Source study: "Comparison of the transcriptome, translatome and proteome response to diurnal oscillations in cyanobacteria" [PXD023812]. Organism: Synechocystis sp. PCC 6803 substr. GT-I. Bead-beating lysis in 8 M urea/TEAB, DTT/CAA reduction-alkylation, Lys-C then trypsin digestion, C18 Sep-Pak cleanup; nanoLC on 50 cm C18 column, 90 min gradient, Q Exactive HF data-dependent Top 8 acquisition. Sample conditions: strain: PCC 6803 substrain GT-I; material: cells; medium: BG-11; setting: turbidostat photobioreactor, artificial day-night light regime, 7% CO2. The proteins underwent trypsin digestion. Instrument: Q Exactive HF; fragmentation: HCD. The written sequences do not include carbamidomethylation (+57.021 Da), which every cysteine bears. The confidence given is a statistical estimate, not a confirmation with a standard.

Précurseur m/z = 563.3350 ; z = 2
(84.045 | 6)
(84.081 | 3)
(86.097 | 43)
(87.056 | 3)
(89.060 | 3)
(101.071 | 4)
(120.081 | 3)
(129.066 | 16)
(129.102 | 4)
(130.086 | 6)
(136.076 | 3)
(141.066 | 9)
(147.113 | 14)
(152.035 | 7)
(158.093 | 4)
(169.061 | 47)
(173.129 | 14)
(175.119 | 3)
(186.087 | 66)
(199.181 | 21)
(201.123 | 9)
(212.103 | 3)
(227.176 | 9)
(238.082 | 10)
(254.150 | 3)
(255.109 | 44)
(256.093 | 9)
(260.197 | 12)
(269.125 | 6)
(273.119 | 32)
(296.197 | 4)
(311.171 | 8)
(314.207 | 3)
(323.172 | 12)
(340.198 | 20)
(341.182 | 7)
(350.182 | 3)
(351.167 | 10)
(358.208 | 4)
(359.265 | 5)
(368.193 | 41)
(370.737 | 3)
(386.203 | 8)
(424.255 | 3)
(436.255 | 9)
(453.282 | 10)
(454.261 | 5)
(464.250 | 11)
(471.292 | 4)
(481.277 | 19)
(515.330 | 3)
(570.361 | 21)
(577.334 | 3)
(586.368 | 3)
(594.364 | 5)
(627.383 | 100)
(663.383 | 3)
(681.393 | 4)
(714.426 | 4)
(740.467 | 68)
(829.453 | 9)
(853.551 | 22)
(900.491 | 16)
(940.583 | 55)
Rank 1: GQSLIGPNVIK
Confidence: confident
Molecular formula: C50H88N14O15
Precursor error: +0.1 ppm
Explained intensity: 79%
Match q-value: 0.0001
Protein match: Sll1150 protein (sll1150, P73793)
Protein positions: 26-36
Observed mass: 1124.655 Da
Residues whose order the peaks leave open: G1-Q2, P7-N8
What each peak is:
(84.045 | 6) (Q-NH3 immonium)
(84.081 | 3) (K-NH3 immonium)
(86.097 | 43) (L/I immonium)
(87.056 | 3) (N immonium)
(89.060 | 3) (?)
(101.071 | 4) (Q immonium)
(120.081 | 3) (?)
(129.066 | 16) (?)
(129.102 | 4) (y1-H2O)
(130.086 | 6) (y1-NH3)
(136.076 | 3) (?)
(141.066 | 9) (?)
(147.113 | 14) (y1)
(152.035 | 7) (?)
(158.093 | 4) (a2)
(169.061 | 47) (b2-NH3)
(173.129 | 14) (int. SL-CO)
(175.119 | 3) (?)
(186.087 | 66) (b2)
(199.181 | 21) (int. LI-CO)
(201.123 | 9) (int. SL)
(212.103 | 3) (int. PN)
(227.176 | 9) (int. LI)
(238.082 | 10) (?)
(254.150 | 3) (?)
(255.109 | 44) (b3-H2O)
(256.093 | 9) (b3-NH3)
(260.197 | 12) (y2)
(269.125 | 6) (int. GPN)
(273.119 | 32) (b3)
(296.197 | 4) (int. SLI-H2O)
(311.171 | 8) (int. PNV)
(314.207 | 3) (int. SLI)
(323.172 | 12) (?)
(340.198 | 20) (?)
(341.182 | 7) (?)
(350.182 | 3) (?)
(351.167 | 10) (?)
(358.208 | 4) (a4)
(359.265 | 5) (y3)
(368.193 | 41) (b4-H2O)
(370.737 | 3) (y7++)
(386.203 | 8) (b4)
(424.255 | 3) (int. PNVI)
(436.255 | 9) (?)
(453.282 | 10) (?)
(454.261 | 5) (?)
(464.250 | 11) (?)
(471.292 | 4) (?)
(481.277 | 19) (b5-H2O)
(515.330 | 3) (?)
(570.361 | 21) (y5)
(577.334 | 3) (?)
(586.368 | 3) (?)
(594.364 | 5) (?)
(627.383 | 100) (y6)
(663.383 | 3) (?)
(681.393 | 4) (?)
(714.426 | 4) (?)
(740.467 | 68) (y7)
(829.453 | 9) (?)
(853.551 | 22) (y8)
(900.491 | 16) (?)
(940.583 | 55) (y9)